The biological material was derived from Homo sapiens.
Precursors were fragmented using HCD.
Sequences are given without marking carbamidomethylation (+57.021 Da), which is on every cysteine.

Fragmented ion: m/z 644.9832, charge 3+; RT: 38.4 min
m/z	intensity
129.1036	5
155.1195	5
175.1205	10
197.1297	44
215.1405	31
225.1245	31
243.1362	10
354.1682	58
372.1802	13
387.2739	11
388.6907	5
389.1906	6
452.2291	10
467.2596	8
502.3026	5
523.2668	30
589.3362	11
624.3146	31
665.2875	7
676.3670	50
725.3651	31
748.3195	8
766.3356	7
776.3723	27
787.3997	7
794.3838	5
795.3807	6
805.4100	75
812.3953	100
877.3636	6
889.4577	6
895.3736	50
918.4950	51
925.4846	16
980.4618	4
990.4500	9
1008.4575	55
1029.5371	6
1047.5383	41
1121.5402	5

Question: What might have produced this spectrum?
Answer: KDYEETELISTTANYR - very strong, 99%

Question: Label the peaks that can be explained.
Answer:
175.12 y1
452.23 y3
523.27 y4
624.31 y5
725.37 y6
812.40 y7
925.48 y8
665.29 b5
766.34 b6
895.37 b7
1008.46 b8
1121.54 b9
794.38 y7-18
795.38 y7-17
389.19 b3-18
748.32 b6-18
877.36 b7-18
990.45 b8-18
980.46 a8
215.14 internal-EL-28
225.12 internal-EL-18
243.14 internal-EL